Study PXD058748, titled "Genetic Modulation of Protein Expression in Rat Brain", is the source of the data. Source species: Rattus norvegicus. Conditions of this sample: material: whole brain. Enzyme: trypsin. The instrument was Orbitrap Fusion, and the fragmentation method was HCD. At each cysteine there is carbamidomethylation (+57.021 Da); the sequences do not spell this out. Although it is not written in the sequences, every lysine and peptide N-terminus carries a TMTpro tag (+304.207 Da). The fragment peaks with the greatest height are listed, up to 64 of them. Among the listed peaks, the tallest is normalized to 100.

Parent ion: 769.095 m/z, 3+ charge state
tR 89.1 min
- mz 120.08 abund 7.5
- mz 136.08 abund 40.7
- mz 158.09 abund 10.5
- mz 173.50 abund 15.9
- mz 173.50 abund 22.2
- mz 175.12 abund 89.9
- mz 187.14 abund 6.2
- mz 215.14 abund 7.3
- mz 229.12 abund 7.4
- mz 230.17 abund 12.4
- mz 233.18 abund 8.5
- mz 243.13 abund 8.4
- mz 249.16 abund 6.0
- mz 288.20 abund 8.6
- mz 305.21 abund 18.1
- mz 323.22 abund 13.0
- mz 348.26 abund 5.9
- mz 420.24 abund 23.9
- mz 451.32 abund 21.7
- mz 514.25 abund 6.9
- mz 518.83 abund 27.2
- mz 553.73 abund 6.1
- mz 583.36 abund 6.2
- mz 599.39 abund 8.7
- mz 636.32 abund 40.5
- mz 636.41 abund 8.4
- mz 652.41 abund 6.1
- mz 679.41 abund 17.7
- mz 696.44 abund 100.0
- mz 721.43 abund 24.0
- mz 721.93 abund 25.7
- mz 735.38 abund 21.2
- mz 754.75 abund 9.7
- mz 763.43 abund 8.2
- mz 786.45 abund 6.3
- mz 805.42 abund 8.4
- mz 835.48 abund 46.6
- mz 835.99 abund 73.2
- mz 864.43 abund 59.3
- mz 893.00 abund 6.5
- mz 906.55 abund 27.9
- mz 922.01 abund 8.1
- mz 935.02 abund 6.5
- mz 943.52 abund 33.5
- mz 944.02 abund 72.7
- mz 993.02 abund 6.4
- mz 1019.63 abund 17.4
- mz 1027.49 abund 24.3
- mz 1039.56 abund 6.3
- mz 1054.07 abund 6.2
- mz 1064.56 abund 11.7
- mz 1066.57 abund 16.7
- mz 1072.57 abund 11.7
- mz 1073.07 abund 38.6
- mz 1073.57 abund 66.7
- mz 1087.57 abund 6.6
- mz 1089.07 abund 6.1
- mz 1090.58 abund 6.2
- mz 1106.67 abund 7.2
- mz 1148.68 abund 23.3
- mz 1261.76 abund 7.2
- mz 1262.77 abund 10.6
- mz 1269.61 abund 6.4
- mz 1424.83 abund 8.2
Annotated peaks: 175.12: y1, 288.20: y2, 599.39: y5, 696.44: y6, 518.83: y9²⁺, 583.36: y10²⁺, 721.43: y12²⁺, 835.48: y14²⁺, 893.00: y15²⁺, 943.52: y16²⁺, 420.24: b1, 636.32: b3, 735.38: b4, 864.43: b5, 1027.49: b6, 1269.61: b8, 805.42: b11²⁺, 158.09: y1-NH3, 679.41: y6-NH3, 906.55: y8-NH3, 1019.63: y9-NH3, 1148.68: y10-NH3, 1261.76: y11-NH3, 1424.83: y12-NH3, 935.02: y16-NH3²⁺, 187.14: int LT-CO, 215.14: int LT, 229.12: int VE, 243.13: int LE, 136.08: imm. Y, 305.21: whole tag, 721.93: y12²⁺ 13C, 835.99: y14²⁺ 13C, 944.02: y16²⁺ 13C, 1262.77: y11-NH3 13C
Sequence: DTDVEYLEIARPPLTLR
Certainty: very strong, 99%
Modified residues: only the fixed ones; Calculated monoisotopic mass: 2304.2650 Da; Intensity explained: 72%; Bond coverage: 12 of 16; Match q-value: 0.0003; Protein: Leucine-rich glioma-inactivated protein 1 (Lgi1, Q8K4Y5); Residues: 379-395; Taxon: Rattus norvegicus